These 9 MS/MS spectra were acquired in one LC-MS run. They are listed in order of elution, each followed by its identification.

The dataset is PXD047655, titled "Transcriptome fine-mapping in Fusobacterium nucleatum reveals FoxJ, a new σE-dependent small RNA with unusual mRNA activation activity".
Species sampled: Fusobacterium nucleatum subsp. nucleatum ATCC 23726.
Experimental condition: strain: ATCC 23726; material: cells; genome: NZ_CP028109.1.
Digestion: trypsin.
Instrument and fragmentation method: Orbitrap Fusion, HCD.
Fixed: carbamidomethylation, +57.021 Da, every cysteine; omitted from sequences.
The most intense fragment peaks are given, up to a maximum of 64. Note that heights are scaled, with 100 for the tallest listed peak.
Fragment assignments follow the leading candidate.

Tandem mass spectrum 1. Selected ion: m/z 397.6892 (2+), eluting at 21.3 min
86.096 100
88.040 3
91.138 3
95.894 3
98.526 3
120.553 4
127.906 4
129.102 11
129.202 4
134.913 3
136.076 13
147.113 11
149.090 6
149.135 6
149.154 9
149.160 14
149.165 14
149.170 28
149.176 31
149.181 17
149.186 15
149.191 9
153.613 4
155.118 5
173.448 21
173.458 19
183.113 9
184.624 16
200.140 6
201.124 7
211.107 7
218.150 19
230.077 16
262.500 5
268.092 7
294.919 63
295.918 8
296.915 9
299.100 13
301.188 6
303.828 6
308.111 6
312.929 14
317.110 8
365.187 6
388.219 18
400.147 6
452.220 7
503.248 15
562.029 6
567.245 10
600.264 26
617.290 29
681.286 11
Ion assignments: 86.096 imm. L/I, 617.290 y6-CH4SO, 218.150 y2, 388.219 y4-CH4SO, 503.248 y5-CH4SO, 299.100 internal-NDS-H2O, 147.113 y1, 681.286 y6, 129.102 y1-H2O, 567.245 y5, 317.110 internal-NDS, 201.124 y2-NH3, 452.220 y4, 211.107 b2-NH3, 365.187 y3, 200.140 a2, 301.188 y3-CH4SO, 88.040 imm. D
Likeliest peptide: INDSM[+15.9949]AK, probability 99%
Elemental formula: C31H55N9O13S
Monoisotopic mass: 793.3640 Da

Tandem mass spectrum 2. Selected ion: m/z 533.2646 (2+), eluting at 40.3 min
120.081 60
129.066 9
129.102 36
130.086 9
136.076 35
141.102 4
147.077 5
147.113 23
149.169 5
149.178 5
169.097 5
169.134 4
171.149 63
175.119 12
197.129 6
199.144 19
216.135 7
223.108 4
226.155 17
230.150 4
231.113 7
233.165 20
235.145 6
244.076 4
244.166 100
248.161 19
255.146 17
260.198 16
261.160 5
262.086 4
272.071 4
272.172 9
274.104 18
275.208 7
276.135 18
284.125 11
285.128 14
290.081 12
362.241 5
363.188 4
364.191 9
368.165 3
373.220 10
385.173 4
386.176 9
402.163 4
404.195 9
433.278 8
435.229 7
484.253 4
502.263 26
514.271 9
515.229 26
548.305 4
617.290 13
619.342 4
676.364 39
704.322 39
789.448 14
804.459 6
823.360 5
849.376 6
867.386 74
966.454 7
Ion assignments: 867.386 y7, 171.149 a2, 704.322 y6, 136.076 imm. Y, 502.263 y4, 199.144 b2, 255.146 y2-NH3, 617.290 y5, 175.119 y1, 373.220 y3, 272.172 y2, 966.454 y8, 849.376 y7-H2O, 484.253 y4-H2O
Likeliest peptide: VVYSDETPR, probability 99%
Elemental formula: C46H72N12O17
Monoisotopic mass: 1064.5138 Da

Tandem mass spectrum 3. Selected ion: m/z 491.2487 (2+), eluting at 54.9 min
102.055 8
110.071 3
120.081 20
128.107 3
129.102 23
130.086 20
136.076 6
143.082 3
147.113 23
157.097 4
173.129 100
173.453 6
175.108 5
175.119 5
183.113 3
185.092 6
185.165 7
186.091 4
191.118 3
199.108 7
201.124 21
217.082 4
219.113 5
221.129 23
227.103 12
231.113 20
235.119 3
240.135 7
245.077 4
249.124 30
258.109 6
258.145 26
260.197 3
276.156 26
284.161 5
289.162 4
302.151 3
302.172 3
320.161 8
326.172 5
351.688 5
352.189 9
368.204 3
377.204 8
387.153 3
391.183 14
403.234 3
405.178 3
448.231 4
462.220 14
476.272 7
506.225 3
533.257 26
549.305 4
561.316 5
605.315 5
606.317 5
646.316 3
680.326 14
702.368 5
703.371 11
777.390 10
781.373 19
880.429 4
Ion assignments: 173.129 a2, 249.124 internal-TF, 258.145 y2-H2O, 276.156 y2, 533.257 y5, 129.102 y1-H2O, 221.129 internal-TF-CO, 147.113 y1, 201.124 b2, 130.086 y1-NH3, 231.113 internal-TF-H2O, 120.081 imm. F, 781.373 y7, 680.326 y6, 462.220 y4, 391.183 y3, 102.055 imm. E, 320.161 internal-TFA, 258.109 internal-AAD, 219.113 internal-FA, 284.161 b3-H2O, 245.077 internal-DE, 217.082 internal-DE-CO, 302.172 b3, 143.082 internal-AA, 183.113 b2-H2O, 191.118 internal-FA-CO, 387.153 internal-AADE, 405.178 internal-FAAD, 302.151 internal-TFA-H2O
Likeliest peptide: SLTFAADEK, probability 99%
Elemental formula: C43H68N10O16
Monoisotopic mass: 980.4815 Da

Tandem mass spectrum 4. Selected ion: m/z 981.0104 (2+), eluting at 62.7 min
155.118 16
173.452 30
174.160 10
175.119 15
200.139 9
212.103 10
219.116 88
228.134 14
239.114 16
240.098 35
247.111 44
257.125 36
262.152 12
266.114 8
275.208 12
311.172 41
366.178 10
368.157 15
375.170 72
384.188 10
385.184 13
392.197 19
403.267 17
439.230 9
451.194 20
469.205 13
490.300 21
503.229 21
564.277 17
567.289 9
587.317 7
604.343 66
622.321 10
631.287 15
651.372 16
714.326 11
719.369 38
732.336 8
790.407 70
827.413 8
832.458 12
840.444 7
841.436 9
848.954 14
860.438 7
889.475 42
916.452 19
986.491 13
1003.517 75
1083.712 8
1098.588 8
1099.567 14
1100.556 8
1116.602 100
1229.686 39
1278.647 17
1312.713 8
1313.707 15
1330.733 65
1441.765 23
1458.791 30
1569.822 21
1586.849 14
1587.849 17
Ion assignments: 1116.602 y11, 219.116 a2, 1003.517 y10, 375.170 b3, 790.407 y8, 604.343 y6, 1330.733 y13, 247.111 b2, 889.475 y9, 311.172 b3-CH4SO, 1229.686 y12, 719.369 y7, 257.125 internal-QQ, 1458.791 y14, 1441.765 y14-NH3, 503.229 b4, 490.300 y5, 1569.822 y15-NH3, 403.267 y4, 1587.849 y15 isotope, 631.287 b5, 1313.707 y13-NH3, 1099.567 y11-NH3, 1586.849 y15, 228.134 internal-VQ, 848.954 y16-H2O(2+), 986.491 y10-NH3, 385.184 internal-QQQ, 275.208 y2, 714.326 b6-H2O, 200.139 internal-AK, 439.230 b4-CH4SO, 567.289 b5-CH4SO, 732.336 b6, 1098.588 y11-H2O, 827.413 b7-H2O, 1312.713 y13-H2O, 587.317 y6-NH3
Likeliest peptide: M[+15.9949]VQQQTILNVADNSGAKK, probability 99%
Elemental formula: C81H141N25O29S
Monoisotopic mass: 1960.0048 Da

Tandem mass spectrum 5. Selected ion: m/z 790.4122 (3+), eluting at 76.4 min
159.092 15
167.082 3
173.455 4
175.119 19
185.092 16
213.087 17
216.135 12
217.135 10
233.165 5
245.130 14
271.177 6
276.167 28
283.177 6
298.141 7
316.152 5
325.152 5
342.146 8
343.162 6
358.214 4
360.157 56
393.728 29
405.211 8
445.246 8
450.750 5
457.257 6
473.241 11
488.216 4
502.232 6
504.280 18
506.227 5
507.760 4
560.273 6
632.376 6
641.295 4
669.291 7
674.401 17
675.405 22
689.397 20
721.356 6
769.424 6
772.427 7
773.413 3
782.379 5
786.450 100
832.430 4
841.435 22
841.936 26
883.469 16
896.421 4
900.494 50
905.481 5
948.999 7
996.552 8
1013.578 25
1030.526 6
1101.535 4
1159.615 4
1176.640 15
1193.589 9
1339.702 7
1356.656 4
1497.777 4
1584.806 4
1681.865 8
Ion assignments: 786.450 y7, 360.157 b3, 900.494 y8, 393.728 y7(2+), 276.167 y2, 841.936 y15(2+) isotope, 1013.578 y9, 841.435 y15(2+), 689.397 y6, 175.119 y1, 504.280 y4, 213.087 b2, 185.092 a2, 883.469 y8-NH3, 1176.640 y10, 245.130 internal-PF, 216.135 internal-SK, 473.241 b4, 217.135 internal-PF-CO, 1193.589 b11, 1681.865 y15, 996.552 y9-NH3, 405.211 y3, 342.146 b3-H2O, 445.246 a4, 1339.702 y11, 948.999 y17(2+), 669.291 internal-PSGTYY, 632.376 y5, 1030.526 b10, 769.424 y7-NH3, 283.177 internal-PGK, 343.162 internal-PSGT, 560.273 b5, 905.481 y16(2+), 506.227 internal-PSGTY, 450.750 y8(2+), 1584.806 y14, 358.214 internal-PFI, 832.430 y15-H2O(2+), 1356.656 b12, 1497.777 y13, 1159.615 y10-NH3
Likeliest peptide: DPFISKPSGTYYLNPGKVETR, probability 99%
Elemental formula: C108H165N27O33
Monoisotopic mass: 2368.2063 Da

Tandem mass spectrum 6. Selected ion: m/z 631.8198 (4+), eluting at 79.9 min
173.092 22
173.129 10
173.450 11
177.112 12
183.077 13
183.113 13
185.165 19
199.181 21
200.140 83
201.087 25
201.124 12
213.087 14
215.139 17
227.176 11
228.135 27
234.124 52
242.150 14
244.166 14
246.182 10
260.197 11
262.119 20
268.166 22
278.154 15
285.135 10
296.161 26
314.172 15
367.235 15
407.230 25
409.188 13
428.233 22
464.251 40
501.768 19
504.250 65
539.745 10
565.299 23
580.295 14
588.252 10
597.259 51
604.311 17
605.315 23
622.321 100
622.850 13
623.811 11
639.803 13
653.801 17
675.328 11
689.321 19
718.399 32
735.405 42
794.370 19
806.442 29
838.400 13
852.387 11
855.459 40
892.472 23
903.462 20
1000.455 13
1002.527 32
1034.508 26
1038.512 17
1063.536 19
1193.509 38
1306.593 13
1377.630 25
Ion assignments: 622.321 y6, 735.405 y7, 464.251 y4, 806.442 y8, 296.161 b3-H2O, 407.230 y3, 201.087 b2, 565.299 y5, 173.092 a2, 794.370 b14-H2O(2+), 604.311 y6-H2O, 314.172 b3, 242.150 internal-AIG, 183.077 b2-H2O
Likeliest peptide: EAIVPDENKDHLEDIAIGTGPYK, probability 90%
Elemental formula: C111H174N28O39
Monoisotopic mass: 2523.2493 Da

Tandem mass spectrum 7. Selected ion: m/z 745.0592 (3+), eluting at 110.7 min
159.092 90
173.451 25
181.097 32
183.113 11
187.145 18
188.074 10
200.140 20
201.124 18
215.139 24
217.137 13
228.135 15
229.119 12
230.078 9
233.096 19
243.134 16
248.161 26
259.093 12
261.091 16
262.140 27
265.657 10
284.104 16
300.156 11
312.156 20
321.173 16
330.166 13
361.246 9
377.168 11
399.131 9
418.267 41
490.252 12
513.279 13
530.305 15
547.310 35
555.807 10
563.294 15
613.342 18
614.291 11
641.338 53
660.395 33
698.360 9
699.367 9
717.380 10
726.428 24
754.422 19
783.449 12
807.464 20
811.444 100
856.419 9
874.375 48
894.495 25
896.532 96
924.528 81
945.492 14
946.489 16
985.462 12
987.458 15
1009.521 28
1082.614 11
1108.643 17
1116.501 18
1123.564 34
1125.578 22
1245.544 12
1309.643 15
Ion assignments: 811.444 b7, 896.532 a8, 159.092 imm. W, 924.528 b8, 641.338 b5, 418.267 y4, 547.310 y5, 1123.564 y10, 660.395 y6, 1009.521 y9, 248.161 y2, 894.495 y8, 215.139 internal-LT, 726.428 a6, 807.464 y7, 754.422 b6, 613.342 a5, 187.145 internal-LT-CO, 201.124 y4-NH3(2+), 243.134 internal-IE, 321.173 b5(2+), 1309.643 y11, 513.279 b4, 783.449 a7, 300.156 internal-IEG, 555.807 b9(2+), 361.246 y3, 230.078 internal-ND
Likeliest peptide: LRENQIGIWNDSFIEGLTK, probability 99%
Elemental formula: C100H157N27O31
Monoisotopic mass: 2232.1539 Da

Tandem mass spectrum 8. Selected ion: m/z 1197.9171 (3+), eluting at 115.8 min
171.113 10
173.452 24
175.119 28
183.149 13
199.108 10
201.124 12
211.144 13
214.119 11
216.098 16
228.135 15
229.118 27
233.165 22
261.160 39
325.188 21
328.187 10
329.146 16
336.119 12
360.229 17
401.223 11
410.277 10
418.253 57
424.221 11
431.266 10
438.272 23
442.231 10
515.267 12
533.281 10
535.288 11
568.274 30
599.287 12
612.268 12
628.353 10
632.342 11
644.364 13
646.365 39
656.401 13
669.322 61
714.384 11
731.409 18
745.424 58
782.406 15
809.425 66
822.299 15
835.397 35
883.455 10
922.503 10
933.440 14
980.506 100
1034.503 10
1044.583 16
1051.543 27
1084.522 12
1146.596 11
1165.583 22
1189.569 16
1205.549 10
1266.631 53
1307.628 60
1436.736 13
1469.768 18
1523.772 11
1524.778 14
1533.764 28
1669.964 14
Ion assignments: 980.506 y9, 669.322 y6, 261.160 b2, 568.274 y5, 1051.543 y10, 233.165 a2, 1165.583 y11, 731.409 b7, 360.229 b3, 782.406 y7, 424.221 y3, 714.384 b7-NH3, 632.342 b6, 1146.596 b11, 442.231 y8(2+), 431.266 b4, 883.455 y8
Likeliest peptide: LFVASNVGMNLSDTSATSLM[+15.9949]SGINNAPTITGSNYK, probability 85%
Elemental formula: C152H247N41O55S2
Monoisotopic mass: 3590.7233 Da

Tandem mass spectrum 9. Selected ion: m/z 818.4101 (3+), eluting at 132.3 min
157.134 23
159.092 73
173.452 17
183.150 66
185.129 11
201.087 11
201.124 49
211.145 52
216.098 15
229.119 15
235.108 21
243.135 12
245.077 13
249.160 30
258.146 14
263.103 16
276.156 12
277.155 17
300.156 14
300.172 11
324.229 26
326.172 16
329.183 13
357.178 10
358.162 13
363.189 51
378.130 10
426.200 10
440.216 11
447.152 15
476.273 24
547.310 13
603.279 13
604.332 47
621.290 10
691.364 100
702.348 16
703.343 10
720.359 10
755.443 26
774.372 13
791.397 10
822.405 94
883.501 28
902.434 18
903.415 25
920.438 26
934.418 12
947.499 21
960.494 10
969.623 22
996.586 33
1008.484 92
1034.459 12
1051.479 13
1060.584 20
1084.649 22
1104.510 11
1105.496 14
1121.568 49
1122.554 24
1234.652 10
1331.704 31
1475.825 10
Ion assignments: 691.364 y7, 822.405 y8, 1008.484 y9, 159.092 imm. W, 183.150 internal-PI-CO, 211.145 internal-PI, 363.189 y3, 1121.568 y10, 201.124 internal-TV, 604.332 y6, 1331.704 y12, 249.160 a2, 324.229 internal-PIL, 920.438 b8, 903.415 b8-NH3, 476.273 y4, 902.434 b8-H2O, 277.155 b2, 702.348 b6-H2O, 216.098 internal-NT, 1105.496 b10-NH3, 258.146 y2-H2O, 1051.479 b9, 547.310 y5, 774.372 b7-NH3, 329.183 internal-SGAL, 603.279 b5-H2O, 276.156 y2, 1034.459 b9-NH3, 243.135 internal-LE, 300.172 internal-LW, 201.087 internal-AE, 1104.510 b10-H2O, 621.290 b5, 357.178 internal-LEN, 720.359 b6, 791.397 b7, 1234.652 y11
Likeliest peptide: YLENTVAEMAPILWMSGALSEK, probability 99%
Elemental formula: C110H173N25O34S2
Monoisotopic mass: 2452.2018 Da
Probably co-isolated: AIDEILNPLDYIDGLVNIGIKR, charge 3, m/z 818.79; its peaks: 185.129 b2, 300.156 b3, 969.623 y9, 1084.649 y10, 1475.825 y13